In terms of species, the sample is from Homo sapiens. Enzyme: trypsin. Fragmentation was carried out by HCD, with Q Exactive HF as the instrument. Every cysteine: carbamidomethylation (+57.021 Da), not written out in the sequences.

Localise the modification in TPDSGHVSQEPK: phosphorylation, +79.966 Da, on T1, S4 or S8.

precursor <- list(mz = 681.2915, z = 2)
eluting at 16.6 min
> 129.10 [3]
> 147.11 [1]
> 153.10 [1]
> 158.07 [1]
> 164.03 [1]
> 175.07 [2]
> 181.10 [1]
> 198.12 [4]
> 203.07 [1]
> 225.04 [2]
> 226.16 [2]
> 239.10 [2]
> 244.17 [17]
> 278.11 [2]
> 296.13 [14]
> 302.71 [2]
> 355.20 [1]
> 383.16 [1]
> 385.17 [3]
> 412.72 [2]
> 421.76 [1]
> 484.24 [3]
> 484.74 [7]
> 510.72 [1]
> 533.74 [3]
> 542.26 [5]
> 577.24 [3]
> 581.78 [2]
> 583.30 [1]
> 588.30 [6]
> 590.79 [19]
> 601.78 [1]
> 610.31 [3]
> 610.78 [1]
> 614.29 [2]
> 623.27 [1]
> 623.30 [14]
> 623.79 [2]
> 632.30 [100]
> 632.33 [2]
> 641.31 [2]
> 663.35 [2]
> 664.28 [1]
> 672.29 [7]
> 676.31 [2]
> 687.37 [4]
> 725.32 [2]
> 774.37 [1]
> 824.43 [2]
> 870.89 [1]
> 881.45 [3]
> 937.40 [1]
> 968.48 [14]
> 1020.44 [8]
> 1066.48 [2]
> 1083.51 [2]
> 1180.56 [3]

The modification sits at T1, so the peptide is T(+79.97)PDSGHVSQEPK. What is seen for y(9)++ at 484.74, y(11)++ at 590.79 and y(9) at 968.48 fits T1 and does not fit S4. The ions y(9)++ at 484.74, y(11)++ at 590.79 and y(9) at 968.48 fit T1 and not S8.

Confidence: secure
Peaks accounted for: [(129.10, "y(1)-H2O"), (147.11, "y(1)"), (175.07, "internal-DS-CO"), (181.10, "b(2)-H3PO4"), (203.07, "internal-DS"), (226.16, "y(2)-H2O"), (244.17, "y(2)"), (296.13, "b(3)-H3PO4"), (355.20, "y(3)-H2O"), (383.16, "b(4)-H3PO4"), (412.72, "y(7)++"), (484.24, "y(4)-NH3"), (484.74, "y(9)++"), (510.72, "b(10)-H3PO4++"), (533.74, "y(10)-NH3++"), (542.26, "y(10)++"), (577.24, "b(6)-H3PO4"), (581.78, "y(11)-H2O++"), (588.30, "y(5)"), (590.79, "y(11)++"), (632.30, "precursor-H3PO4++"), (672.29, "precursor-H2O++"), (676.31, "b(7)-H3PO4"), (687.37, "y(6)"), (824.43, "y(7)"), (881.45, "y(8)"), (968.48, "y(9)"), (1020.44, "b(10)-H3PO4"), (1066.48, "y(10)-NH3"), (1083.51, "y(10)"), (1180.56, "y(11)")]